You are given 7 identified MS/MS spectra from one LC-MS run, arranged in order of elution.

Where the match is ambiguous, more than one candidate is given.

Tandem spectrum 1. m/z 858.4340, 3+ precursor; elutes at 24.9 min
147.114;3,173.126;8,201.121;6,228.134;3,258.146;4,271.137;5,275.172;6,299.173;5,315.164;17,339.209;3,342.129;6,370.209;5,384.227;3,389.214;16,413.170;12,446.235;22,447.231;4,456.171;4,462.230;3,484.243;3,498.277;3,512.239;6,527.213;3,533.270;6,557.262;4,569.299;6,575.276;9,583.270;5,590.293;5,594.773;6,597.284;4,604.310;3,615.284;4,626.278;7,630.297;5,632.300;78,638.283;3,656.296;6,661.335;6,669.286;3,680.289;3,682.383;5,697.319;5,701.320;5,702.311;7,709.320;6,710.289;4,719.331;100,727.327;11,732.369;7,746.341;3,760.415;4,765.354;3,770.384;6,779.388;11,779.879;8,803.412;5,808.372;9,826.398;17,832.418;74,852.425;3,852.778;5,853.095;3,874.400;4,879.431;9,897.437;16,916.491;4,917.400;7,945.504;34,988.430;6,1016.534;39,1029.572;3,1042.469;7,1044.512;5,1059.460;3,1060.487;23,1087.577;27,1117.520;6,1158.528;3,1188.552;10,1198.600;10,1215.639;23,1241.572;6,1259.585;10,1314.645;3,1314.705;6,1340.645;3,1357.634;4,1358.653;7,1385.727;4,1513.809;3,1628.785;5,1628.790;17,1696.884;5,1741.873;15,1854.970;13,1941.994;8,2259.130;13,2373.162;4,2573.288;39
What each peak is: y1 +K at 147.114; y2 +Q at 275.172; y3 +N at 389.214; y4 +G at 446.235; y5 +E at 575.276; y6 +G at 632.300; y7 +S at 719.331; y8 +L at 832.418; y9 +I at 945.504; y10 +A at 1016.534; y11 +A at 1087.577; y12 +Q at 1215.639; y13 +V at 1314.705; y14 +A at 1385.727; y16 +GA at 1513.809; y23 at 2259.130; y24 +N at 2373.162; b2 +SI at 201.121; b3 +N at 315.164; b6 +PDE at 656.296; b7 +A at 727.327; b8 +V at 826.398; b9 +A at 897.437; b10 +Y at 1060.487; b11 +G at 1117.520; b12 +A at 1188.552; b13 +A at 1259.585; b14 +V at 1358.653; b17 +QAA at 1628.790; b18 +I at 1741.873; b19 +L at 1854.970; b20 +S at 1941.994; y2-NH3 at 258.146; y5-H2O at 557.262; y6-NH3 at 615.284; y7-H2O at 701.320; y7-NH3 at 702.311; y12-NH3 at 1198.600; b6-H2O at 638.283; b7-H2O at 709.320; b7-NH3 at 710.289; b8-H2O at 808.372; b9-H2O at 879.431; b10-H2O at 1042.469; b13-H2O at 1241.572; b14-H2O at 1340.645; a2 at 173.126; precursor-H2O+++ at 852.425; precursor at 2573.288; int IN at 228.134; int AVQ at 299.173; int PDE at 342.129; int AAVQ at 370.209; int QAAI at 384.227; int PDEA at 413.170; int NPDE at 456.171; int PDEAV at 512.239; int PDEAVA at 583.270
Call: SINPDEAVAYGAAVQAAILSGEGNQK, 99%
Mods: none
Cleavages seen: 22 of 25

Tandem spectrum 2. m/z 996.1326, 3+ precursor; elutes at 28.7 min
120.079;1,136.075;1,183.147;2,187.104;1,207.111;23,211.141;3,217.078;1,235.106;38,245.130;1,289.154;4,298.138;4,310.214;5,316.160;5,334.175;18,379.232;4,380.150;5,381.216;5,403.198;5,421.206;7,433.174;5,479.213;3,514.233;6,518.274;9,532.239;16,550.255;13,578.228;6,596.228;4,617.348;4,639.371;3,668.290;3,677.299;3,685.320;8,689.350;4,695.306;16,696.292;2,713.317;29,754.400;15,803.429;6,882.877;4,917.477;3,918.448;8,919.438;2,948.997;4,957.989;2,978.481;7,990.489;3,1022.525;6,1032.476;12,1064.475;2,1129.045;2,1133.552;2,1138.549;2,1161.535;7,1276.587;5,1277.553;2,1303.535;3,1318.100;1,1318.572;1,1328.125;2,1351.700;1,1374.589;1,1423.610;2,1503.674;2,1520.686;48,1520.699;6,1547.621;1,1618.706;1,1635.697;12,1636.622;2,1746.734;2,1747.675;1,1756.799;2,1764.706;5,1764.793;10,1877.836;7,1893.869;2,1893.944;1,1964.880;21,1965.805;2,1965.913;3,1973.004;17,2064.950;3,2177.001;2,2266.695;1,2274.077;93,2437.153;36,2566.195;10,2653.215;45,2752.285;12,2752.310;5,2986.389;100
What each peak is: y3 +YAK at 381.216; y4 +H at 518.274; y5 +V at 617.348; y6 +W at 803.429; y7 +D at 918.448; y9 +QD at 1161.535; y11 +FD at 1423.610; y12 +P at 1520.686; y13 +D at 1635.697; y14++ +E at 882.877; y15 +I at 1877.836; y16 +S at 1964.880; y17++ +V at 1032.476; y18 +I at 2177.001; y19 +P at 2274.077; y20 +Y at 2437.153; y21 +E at 2566.195; y22 +S at 2653.215; y23 +V at 2752.285; b2 +SF at 235.106; b3 +V at 334.175; b4 +S at 421.206; b5 +E at 550.255; b6 +Y at 713.317; b9 +PIV at 1022.525; b12 +SIE at 1351.700; y12-NH3 at 1503.674; y13-NH3 at 1618.706; y14-H2O at 1746.734; y19-NH3++ at 1129.045; y22-H2O++ at 1318.100; y22-NH3++ at 1318.572; b3-H2O at 316.160; b4-H2O at 403.198; b5-H2O at 532.239; b6-H2O at 695.306; a2 at 207.111; a6 at 685.320; precursor at 2986.389; int PF at 245.130; int PIV at 310.214; int VSEY at 479.213; int PIVSIE at 639.371; F immonium at 120.079; Y immonium at 136.075
Call: SFVSEYPIVSIEDPFDQDDWVHYAK, 99%
Mods: none
Cleavages seen: 19 of 24

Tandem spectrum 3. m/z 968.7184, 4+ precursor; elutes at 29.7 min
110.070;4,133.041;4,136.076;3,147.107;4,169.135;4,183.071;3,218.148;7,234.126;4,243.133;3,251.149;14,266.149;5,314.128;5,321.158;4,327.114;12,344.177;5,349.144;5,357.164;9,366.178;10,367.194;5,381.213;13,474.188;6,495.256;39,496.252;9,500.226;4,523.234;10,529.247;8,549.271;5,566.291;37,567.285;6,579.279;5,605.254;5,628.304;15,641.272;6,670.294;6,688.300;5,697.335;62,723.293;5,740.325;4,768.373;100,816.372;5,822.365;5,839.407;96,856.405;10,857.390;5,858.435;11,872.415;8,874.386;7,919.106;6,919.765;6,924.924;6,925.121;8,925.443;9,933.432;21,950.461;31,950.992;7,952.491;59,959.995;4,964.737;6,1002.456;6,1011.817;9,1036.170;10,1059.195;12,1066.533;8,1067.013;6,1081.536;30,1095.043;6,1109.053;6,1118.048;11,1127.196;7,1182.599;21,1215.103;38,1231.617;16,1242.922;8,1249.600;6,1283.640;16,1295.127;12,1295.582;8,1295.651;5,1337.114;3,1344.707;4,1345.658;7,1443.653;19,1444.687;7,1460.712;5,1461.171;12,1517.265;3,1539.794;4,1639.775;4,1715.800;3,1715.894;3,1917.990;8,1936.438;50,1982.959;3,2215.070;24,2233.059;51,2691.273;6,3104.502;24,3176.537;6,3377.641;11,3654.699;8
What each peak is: y2 +AK at 218.148; y3 +Y at 381.213; y4 +N at 495.256; y5 +A at 566.291; y6 +M at 697.335; y7 +A at 768.373; y8 +A at 839.407; y9 +L at 952.491; y10 +E at 1081.536; y11 +T at 1182.599; y12 +T at 1283.640; y13 +C[Carbamidomethyl] at 1443.653; y15 +PV at 1639.775; b2 +IH at 251.149; b3 +D at 366.178; b4 +Y at 529.247; b5 +V at 628.304; b8 +GNG at 856.405; b11 +YVI at 1231.617; b12 +L at 1344.707; b15++ +FSH at 858.435; b19++ at 1066.533; b20 +T at 2233.059; b22++ +PV at 1215.103; b23++ +C[Carbamidomethyl] at 1295.127; b24++ +T at 1345.658; b26++ +TE at 1460.712; b27+++ +L at 1011.817; b28 +A at 3104.502; b29+++ +A at 1059.195; b31 +MA at 3377.641; b33 +NY at 3654.699; y5-NH3 at 549.271; y8-NH3 at 822.365; b20-H2O at 2215.070; b24-NH3++ at 1337.114; precursor++ at 1936.438; int EL at 243.133; int PVC[Carbamidomethyl]TTE at 688.300; H immonium at 110.070; Y immonium at 136.076
Call: IHDYVGNGYVILFSHPGDFTPVC[Carbamidomethyl]TTELAAMANYAK, 99%
Mods: carbamidomethylation on C23
Cleavages seen: 22 of 34

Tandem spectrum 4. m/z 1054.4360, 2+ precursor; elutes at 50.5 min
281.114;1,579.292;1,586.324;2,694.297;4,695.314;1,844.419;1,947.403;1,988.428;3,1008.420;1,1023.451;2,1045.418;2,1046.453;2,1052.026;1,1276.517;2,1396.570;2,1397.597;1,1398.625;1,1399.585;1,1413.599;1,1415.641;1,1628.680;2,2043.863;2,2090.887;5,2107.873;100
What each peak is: y2 +FD at 281.114; b5 at 586.324; b7 +EE at 844.419; b9 +SD at 1046.453; b11 +DD at 1276.517; precursor-H2O++ at 1045.418; precursor at 2107.873
Call: KEEAKEESDDDM[Oxidation]GFSLFD, 90%
Mods: oxidation on M12
Cleavages seen: 5 of 17

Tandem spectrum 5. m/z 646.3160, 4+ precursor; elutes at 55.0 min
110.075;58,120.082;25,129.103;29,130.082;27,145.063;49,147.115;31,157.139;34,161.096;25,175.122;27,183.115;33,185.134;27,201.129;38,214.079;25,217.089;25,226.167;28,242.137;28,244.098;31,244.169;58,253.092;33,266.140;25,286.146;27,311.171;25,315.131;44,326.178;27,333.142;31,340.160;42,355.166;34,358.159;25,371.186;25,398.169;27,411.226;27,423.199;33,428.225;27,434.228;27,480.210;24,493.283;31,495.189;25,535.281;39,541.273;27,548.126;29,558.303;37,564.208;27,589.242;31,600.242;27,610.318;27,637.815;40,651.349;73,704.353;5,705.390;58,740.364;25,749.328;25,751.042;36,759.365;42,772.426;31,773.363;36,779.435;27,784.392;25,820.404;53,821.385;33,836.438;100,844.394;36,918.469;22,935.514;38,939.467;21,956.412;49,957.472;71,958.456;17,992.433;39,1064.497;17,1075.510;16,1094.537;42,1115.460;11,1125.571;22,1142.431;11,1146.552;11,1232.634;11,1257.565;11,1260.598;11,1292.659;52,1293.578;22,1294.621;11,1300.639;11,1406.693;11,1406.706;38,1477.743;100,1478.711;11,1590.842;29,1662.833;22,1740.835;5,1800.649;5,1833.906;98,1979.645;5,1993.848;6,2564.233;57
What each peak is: y1 +K at 147.115; y4 +GTE at 434.228; y5 +T at 535.281; y7 +AV at 705.390; y8 +D at 820.404; y9 +H at 957.472; y10 +H at 1094.537; y13 +LAQ at 1406.706; y14 +A at 1477.743; y15 +L at 1590.842; y18 +GDA at 1833.906; y22++ at 1125.571; y23+++ +T at 784.392; b2 +SG at 145.063; b4 +ST at 333.142; b8 at 749.328; b11 +GDA at 992.433; y1-H2O at 129.103; y9-H2O at 939.467; b3-H2O at 214.079; b4-H2O at 315.131; int HDAV at 423.199; H immonium at 110.075
Call: SGSTTDSLGDALALAQHHDAVTGTEK, 99%
Mods: none
Cleavages seen: 14 of 25

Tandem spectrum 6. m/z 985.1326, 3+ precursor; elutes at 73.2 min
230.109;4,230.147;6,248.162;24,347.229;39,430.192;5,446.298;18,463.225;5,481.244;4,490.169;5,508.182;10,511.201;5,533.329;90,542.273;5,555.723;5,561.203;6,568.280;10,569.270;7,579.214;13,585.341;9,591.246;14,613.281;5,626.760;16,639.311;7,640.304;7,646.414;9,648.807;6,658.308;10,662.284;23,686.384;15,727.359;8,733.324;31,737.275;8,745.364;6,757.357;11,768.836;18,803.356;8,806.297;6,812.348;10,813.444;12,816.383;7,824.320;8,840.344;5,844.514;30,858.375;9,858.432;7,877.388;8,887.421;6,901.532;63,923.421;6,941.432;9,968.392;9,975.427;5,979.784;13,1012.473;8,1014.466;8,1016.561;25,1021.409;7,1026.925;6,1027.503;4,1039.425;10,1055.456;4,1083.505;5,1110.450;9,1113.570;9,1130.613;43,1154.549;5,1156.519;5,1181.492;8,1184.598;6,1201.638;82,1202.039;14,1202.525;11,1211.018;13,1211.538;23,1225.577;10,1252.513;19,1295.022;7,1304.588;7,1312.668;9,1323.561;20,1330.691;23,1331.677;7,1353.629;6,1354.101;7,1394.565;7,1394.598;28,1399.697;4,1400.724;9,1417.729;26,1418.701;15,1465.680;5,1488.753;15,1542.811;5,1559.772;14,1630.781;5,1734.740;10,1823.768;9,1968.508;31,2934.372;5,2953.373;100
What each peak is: y2 +TK at 248.162; y3 +V at 347.229; y4 +V at 446.298; y5 +S at 533.329; y6 +L at 646.414; y8 +PT at 844.514; y9 +G at 901.532; y10 +D at 1016.561; y11 +N at 1130.613; y12 +A at 1201.638; y13 +E at 1330.691; y14 +S at 1417.729; y15 +A at 1488.753; y16 +A at 1559.772; b5 at 508.182; b6 +A at 579.214; b8 +SA at 737.275; b9 +S at 824.320; b12 +GSA at 1039.425; b13 +A at 1110.450; b14 +A at 1181.492; b15 +A at 1252.513; b16 +A at 1323.561; b17 +A at 1394.598; b22 at 1823.768; y2-H2O at 230.147; y11-NH3 at 1113.570; y12-NH3 at 1184.598; y13-H2O at 1312.668; y14-H2O at 1399.697; b5-H2O at 490.169; b6-H3PO4 at 481.244; b6-H2O at 561.203; b7-H3PO4 at 568.280; b8-H3PO4 at 639.311; b9-H2O at 806.297; b12-H3PO4 at 941.432; b12-H2O at 1021.409; b13-H3PO4 at 1012.473; b14-H3PO4 at 1083.505; b15-H3PO4 at 1154.549; b16-H3PO4 at 1225.577; b21-H2O at 1734.740; precursor at 2953.373
Call: AAS[Phospho]PTASASGSAAAAAAAASEANDGPTLSVVTK, 95%
Mods: phosphorylation on S3
Cleavages seen: 23 of 32

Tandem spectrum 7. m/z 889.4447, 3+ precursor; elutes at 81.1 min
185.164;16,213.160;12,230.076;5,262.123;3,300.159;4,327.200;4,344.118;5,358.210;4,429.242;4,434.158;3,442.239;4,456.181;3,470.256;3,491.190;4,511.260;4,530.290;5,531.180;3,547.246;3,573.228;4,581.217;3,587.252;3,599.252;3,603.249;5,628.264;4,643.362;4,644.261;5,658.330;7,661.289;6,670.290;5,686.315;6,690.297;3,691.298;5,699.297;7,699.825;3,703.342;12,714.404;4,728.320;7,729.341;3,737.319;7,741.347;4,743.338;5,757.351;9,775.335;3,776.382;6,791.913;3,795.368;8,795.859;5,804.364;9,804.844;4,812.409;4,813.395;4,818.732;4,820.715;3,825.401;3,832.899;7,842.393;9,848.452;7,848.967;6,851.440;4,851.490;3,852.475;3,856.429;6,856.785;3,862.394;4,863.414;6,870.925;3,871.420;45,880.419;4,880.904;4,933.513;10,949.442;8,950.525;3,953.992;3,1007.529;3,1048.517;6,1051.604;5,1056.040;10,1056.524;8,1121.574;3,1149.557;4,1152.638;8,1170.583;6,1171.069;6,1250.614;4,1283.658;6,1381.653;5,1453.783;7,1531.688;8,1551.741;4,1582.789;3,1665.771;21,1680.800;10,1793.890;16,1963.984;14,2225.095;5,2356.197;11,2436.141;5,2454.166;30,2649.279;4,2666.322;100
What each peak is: y3 +T[Phospho]QK at 456.181; y5 +TA at 628.264; y6 +I at 741.347; y8 +HA at 949.442; y9 +V at 1048.517; y10 +T at 1149.557; y11 +T at 1250.614; y12 +M at 1381.653; y14 +GL at 1551.741; y14++ at 776.382; y15 +E at 1680.800; y16 +I at 1793.890; y17++ +I at 953.992; y18 +G at 1963.984; y19++ +F at 1056.040; y20 +N at 2225.095; y21++ +D at 1170.583; y22 +N at 2454.166; y22+++ at 818.732; b2 +VI at 213.160; b3 +N at 327.200; b6 +DNF at 703.342; y3-H3PO4 at 358.210; y4-H3PO4 at 429.242; y5-H3PO4 at 530.290; y7-H3PO4 at 714.404; y7-NH3 at 795.368; y8-H3PO4 at 851.490; y9-H3PO4 at 950.525; y10-H3PO4 at 1051.604; y11-H3PO4 at 1152.638; y12-H3PO4 at 1283.658; y14-H3PO4 at 1453.783; y15-H3PO4++ at 791.913; y16-H3PO4++ at 848.452; y18-H3PO4++ at 933.513; y21-H3PO4++ at 1121.574; y22-H3PO4 at 2356.197; y22-H2O at 2436.141; b6-NH3 at 686.315; b7-NH3 at 743.338; b8-NH3 at 856.429; a2 at 185.164; precursor-H3PO4+++ at 856.785; precursor at 2666.322; int ND at 230.076; int NDN at 344.118; int NDNF at 491.190
Call: VINDNFGIIEGLMTTVHAITAT[Phospho]QK, 95%
Mods: phosphorylation on T22
Cleavages seen: 17 of 23

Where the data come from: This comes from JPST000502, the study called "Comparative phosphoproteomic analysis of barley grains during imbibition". The study asks how after-ripening, which reduces grain dormancy, changes phosphosignaling in barley embryos during water imbibition. Freshly harvested and after-ripened half-grains were imbibed for 0, 1, 3 and 10 h, and the phosphoproteomes of the dissected embryos were compared. Sample details: organism: Hordeum vulgare; strain: Golden Promise; material: embryo; extract: phosphopeptide enrichment (HAMMOC, titania). Digestion protease: trypsin. The experiment used TripleTOF 5600 as its mass spectrometer.